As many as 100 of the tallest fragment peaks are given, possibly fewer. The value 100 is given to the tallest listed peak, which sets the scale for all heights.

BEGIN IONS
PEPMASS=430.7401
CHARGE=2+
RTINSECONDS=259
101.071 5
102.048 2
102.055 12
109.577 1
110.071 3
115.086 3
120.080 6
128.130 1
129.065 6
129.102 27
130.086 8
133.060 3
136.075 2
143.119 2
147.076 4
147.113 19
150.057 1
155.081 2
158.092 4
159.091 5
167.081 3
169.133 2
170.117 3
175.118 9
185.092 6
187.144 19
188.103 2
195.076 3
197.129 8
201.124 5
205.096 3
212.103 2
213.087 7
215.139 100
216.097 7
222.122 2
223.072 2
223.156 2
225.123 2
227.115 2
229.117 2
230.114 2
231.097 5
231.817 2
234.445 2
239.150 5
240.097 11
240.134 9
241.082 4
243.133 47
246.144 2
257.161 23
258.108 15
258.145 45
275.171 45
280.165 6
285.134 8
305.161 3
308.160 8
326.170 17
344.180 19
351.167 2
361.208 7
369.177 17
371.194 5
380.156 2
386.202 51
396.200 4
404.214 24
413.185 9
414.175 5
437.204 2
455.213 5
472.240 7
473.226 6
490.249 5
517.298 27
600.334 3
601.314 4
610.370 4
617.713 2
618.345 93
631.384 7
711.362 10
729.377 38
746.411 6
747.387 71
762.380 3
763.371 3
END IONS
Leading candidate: IETLEQK, 99%
Theoretical neutral mass: 859.4651 Da | Cleavages seen: 6 of 6 | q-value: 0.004
Labelled peaks:
215.139  a2
618.345  y5
747.387  y6
386.202  y3-18
243.133  b2
258.145  y2-17
275.171  y2
729.377  y6-18
129.102  y1-18
517.298  y4
404.214  y3
257.161  y2-18
147.113  y1
344.180  b3
326.170  b3-18
258.108  internal-EQ
102.055  Imm-E
240.097  internal-EQ-18
130.086  y1-17
472.240  internal-TLEQ
213.087  internal-ET-18
473.226  internal-ETLE
371.194  internal-LEQ
231.097  internal-ET
101.071  Imm-Q
601.314  y5-17
600.334  y5-18
225.123  b2-18
230.114  internal-EQ-28

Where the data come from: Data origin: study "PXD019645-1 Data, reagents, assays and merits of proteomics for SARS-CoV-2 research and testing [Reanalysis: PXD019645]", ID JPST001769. The protein sample was treated with trypsin for digestion. Instrument used: Orbitrap Fusion Lumos.